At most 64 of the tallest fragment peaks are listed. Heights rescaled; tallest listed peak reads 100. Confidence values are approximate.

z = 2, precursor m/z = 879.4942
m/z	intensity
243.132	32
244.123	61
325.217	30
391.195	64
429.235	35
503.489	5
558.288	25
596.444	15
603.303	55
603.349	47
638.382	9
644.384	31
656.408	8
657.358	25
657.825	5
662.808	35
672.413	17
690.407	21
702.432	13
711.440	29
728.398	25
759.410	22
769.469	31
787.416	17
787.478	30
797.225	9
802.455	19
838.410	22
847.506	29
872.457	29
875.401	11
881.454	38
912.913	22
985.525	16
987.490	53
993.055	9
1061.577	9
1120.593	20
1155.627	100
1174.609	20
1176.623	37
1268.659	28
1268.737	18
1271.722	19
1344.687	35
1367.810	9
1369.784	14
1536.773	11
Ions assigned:
- y(5), 558.288
- y(6), 657.358
- y(8), 872.457
- y(9), 985.525
- y(11), 1155.627
- y(12), 1268.737
- y(13), 1367.810
- b(4), 391.195
- b(6), 603.349
Rank 1: TAAFVLAVLSQVEPANK, 0.90
Error: +0.9 ppm; Cleavages seen: 7 of 16; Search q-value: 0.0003; Protein match: RNA helicase (Ddx19b, Q8BZY3); Organism: Mus musculus; Observed mass: 1756.974 Da; Order not shown by the fragments: T1-F4, A7-V8, S10-Q11, E13-K17

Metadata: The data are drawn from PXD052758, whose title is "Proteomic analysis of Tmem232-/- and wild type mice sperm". The sample under study is from Mus musculus. The sample: material: sperm from caudal epididymis; time: 8 weeks old; multiplexed genotypes: Tmem232 knockout and wild type. Proteolysis was carried out with trypsin. Spectra were acquired on timsTOF Pro. Fragment peaks have been charge-reduced to 1+ wherever their charge could be determined.